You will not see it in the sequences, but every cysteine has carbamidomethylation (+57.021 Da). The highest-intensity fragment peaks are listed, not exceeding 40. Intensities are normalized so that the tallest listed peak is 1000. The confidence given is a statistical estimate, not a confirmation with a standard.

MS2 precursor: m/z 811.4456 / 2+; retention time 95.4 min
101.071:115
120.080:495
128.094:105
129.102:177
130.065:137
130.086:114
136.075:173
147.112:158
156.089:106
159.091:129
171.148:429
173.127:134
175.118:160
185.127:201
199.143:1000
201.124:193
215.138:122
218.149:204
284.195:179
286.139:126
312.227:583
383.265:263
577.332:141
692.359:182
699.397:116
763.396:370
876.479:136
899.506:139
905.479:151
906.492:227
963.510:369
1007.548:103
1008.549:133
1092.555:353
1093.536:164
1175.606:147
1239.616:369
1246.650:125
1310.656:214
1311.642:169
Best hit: VVLAFESIADM[Oxidation]LVAK
Match confidence: secure, 99%
Modifications: oxidation on M11; Monoisotopic mass: 1620.8797 Da; Mass error: -1.9 ppm; Share of listed intensity explained: 72%; Cleavages seen: 11 of 14; Precursor neutral mass: 1620.877 Da
What each peak is:
147.112,y1
218.149,y2
577.332,y5
692.359,y6
763.396,y7
876.479,y8
963.510,y9
1092.555,y10
1239.616,y11
1310.656,y12
199.143,b2
312.227,b3
383.265,b4
129.102,y1-18
130.086,y1-17
201.124,y2-17
699.397,y7-64
1246.650,y12-64
171.148,a2
185.127,int. LA
284.195,int. VLA
120.080,Imm-F

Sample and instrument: Species of origin: Marchantia polymorpha. The protein sample was treated with trypsin for digestion. Spectra were recorded on Q Exactive Plus using HCD fragmentation.